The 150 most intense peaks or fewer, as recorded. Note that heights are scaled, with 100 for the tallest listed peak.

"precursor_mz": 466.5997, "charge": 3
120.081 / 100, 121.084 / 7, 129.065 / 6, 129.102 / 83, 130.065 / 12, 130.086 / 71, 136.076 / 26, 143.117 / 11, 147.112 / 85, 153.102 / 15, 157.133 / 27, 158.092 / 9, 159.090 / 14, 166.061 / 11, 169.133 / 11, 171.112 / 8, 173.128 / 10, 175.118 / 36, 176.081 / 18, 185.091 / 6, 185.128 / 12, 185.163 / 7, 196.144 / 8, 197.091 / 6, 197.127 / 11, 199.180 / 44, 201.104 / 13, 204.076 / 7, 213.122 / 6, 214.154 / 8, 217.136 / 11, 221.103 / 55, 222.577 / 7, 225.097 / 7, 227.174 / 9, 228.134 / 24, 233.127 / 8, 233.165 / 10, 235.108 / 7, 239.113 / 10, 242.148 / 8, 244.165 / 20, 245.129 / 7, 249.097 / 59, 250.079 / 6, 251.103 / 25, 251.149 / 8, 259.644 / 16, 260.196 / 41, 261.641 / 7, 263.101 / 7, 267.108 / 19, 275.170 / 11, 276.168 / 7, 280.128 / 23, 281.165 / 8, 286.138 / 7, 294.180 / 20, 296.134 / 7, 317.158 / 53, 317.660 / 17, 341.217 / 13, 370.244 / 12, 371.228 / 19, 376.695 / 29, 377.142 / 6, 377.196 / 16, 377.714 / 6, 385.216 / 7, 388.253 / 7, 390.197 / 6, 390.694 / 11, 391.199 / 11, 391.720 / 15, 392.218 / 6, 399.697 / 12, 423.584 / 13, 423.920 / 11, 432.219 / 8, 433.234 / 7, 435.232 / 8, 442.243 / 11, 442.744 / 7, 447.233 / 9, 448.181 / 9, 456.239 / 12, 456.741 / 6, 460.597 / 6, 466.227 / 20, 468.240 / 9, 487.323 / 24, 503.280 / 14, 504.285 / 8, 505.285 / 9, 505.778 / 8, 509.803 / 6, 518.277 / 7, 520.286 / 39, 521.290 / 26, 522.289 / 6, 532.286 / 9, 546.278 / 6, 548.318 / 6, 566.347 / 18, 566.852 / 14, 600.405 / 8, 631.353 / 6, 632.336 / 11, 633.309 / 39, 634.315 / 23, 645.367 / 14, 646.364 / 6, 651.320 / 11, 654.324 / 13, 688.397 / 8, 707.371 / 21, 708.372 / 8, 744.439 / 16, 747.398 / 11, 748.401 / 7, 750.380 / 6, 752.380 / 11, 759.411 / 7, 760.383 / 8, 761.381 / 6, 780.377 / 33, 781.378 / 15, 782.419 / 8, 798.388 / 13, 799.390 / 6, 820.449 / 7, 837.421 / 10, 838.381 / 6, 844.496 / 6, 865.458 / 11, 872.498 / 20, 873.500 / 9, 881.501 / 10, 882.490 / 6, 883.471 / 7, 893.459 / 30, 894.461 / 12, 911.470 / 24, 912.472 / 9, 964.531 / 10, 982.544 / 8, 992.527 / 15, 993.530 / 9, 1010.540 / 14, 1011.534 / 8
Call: EHLRDFLVQIK
ID confidence: firm
Modified residues: none; Elemental formula: C64H104N18O17; Error: -3.9 ppm; Backbone bonds with an ion: 9 of 10; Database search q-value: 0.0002; Stretches of unproven order: R4-D5
What each peak is: 120.081 [imm(F)] | 147.112 [y1] | 129.102 [y1-H2O] | 130.086 [y1-NH3] | 249.097 [b2-H2O] | 317.158 [b5-H2O++] | 260.196 [y2] | 633.309 [b5-H2O] | 780.377 [b6-H2O] | 893.459 [b7-H2O] | 911.470 [b7] | 487.323 [y4] | 228.134 [int(VQ)] | 634.315 [b5-H2O M+1] | 244.165 [y4++] | 267.108 [b2] | 371.228 [y3-NH3] | 566.347 [y9++] | 317.660 [b5-H2O++ M+1] | 259.644 [b4-H2O++] | 781.378 [b6-H2O M+1] | 992.527 [b8-H2O] | 1010.540 [b8] | 566.852 [y9++ M+1] | 341.217 [int(LVQ)] | 423.584 [y10+++] | 798.388 [b6] | 894.461 [b7-H2O M+1] | 370.244 [y3-H2O] | 399.697 [b6++] | 456.239 [b7++] | 651.320 [b5] | 390.694 [b6-H2O++] | 391.199 [b6-H2O++ M+1] | 423.920 [y10+++ M+1] | 239.113 [a2] | 532.286 [int(LRDF)] | 912.472 [b7 M+1] | 447.233 [b7-H2O++] | 993.530 [b8-H2O M+1] | 214.154 [int(QI-CO)] | 982.544 [a8] | 251.149 [int(HL)] | 600.405 [y5] | 242.148 [int(QI)] | 505.778 [b8++] | 385.216 [int(LRD)] | 518.277 [b4-H2O] | 388.253 [y3] | 235.108 [int(DF-CO)] | 883.471 [a7] | 121.084 [imm(F) M+1] | 263.101 [int(DF)] | 460.597 [parent-H2O+++] | 799.390 [b6 M+1] | 509.803 [y8++] | 844.496 [y7-H2O] | 456.741 [b7++ M+1]

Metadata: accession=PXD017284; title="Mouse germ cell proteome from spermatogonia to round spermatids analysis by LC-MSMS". Sample organism: Mus musculus. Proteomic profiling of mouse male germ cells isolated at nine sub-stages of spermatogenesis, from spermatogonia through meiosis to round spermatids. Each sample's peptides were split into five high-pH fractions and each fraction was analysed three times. The sample: material: male germ cells; fraction: fraction 4. enzyme=trypsin. Instrument used: Q Exactive HF. Fragmentation used: HCD.